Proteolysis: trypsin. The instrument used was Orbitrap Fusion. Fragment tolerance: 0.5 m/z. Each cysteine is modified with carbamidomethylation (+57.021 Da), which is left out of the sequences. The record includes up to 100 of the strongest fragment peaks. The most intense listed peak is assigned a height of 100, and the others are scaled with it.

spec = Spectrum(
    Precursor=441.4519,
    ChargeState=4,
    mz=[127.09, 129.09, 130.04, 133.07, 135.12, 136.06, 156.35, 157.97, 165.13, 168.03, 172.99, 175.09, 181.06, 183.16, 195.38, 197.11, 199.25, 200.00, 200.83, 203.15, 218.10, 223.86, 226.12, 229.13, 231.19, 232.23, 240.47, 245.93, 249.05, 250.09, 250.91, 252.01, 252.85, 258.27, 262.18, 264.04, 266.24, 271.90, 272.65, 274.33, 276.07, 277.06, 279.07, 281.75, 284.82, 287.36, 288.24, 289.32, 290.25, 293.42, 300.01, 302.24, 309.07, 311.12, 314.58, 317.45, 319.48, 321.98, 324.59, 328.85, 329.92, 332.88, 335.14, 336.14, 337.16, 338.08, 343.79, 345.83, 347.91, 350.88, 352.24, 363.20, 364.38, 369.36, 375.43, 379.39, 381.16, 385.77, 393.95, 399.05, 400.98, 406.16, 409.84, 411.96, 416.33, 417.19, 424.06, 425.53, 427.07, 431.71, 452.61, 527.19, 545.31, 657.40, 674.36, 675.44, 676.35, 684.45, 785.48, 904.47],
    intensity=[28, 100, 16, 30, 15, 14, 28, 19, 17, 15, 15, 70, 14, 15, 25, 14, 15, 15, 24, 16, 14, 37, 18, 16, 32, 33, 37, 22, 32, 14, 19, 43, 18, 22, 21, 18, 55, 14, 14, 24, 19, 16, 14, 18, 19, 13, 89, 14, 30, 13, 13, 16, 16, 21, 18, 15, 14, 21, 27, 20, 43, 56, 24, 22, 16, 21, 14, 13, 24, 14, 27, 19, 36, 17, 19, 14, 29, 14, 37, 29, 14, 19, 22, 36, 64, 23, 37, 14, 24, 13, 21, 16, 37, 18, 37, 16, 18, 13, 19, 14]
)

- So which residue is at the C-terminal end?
  Arginine (R).

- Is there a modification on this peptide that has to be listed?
  Yes, it has oxidation on M4.

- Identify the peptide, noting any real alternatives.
  #1 KHNM(+15.99)CGDTEEEKIR: 98%

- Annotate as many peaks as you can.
  y_2 288.24
y_1 175.09
y_3 416.33
b_2 266.24
y_5 674.36
y_4 545.31
a_3 352.24
y_3 13C 417.19
b_3-NH3 363.20
y_5-NH3 657.40
b_4 527.19
y_5 13C 675.44
y_7 904.47